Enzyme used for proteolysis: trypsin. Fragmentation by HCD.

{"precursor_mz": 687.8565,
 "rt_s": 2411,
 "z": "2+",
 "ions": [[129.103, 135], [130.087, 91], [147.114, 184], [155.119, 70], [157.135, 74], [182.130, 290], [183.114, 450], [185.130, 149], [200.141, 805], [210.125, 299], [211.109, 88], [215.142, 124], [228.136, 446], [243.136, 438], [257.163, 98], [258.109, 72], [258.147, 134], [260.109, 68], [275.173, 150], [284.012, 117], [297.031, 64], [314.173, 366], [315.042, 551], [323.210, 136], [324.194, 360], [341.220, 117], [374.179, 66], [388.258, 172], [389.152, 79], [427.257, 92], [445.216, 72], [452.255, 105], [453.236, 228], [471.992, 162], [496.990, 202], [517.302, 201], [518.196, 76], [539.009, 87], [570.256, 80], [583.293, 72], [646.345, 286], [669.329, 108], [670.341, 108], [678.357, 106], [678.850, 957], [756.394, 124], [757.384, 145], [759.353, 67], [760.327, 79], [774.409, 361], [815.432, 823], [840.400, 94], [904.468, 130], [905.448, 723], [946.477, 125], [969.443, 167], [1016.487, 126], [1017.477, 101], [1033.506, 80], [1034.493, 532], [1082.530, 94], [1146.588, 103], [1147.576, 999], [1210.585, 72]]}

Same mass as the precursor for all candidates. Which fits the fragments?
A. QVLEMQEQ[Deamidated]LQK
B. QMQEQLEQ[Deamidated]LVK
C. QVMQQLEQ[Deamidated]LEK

QVLEMQEQ[Deamidated]LQK, candidate A.

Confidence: 0.99
Labelled peaks: 1147.576 is y9, 678.850 is precursor-18^2+, 200.141 is a2, 905.448 is y7, 1034.493 is y8, 228.136 is b2, 243.136 is LE internal, 774.409 is y6, 324.194 is b3-17, 210.125 is b2-18, 646.345 is y5, 453.236 is b4-17, 517.302 is y4, 147.114 is y1, 388.258 is y3, 969.443 is b8-18, 275.173 is y2, 757.384 is y6-17, 323.210 is b3-18, 129.103 is y1-18, 258.147 is y2-17, 1016.487 is y8-18, 756.394 is y6-18, 215.142 is LE-28 internal, 341.220 is b3, 452.255 is b4-18, 257.163 is y2-18, 1082.530 is b9-18, 840.400 is b7-18, 130.087 is y1-17, 211.109 is b2-17, 389.152 is EMQ internal, 518.196 is EMQE internal, 1210.585 is b10-18, 583.293 is b5-18, 258.109 is QE internal, 260.109 is MQ internal, 374.179 is LEM internal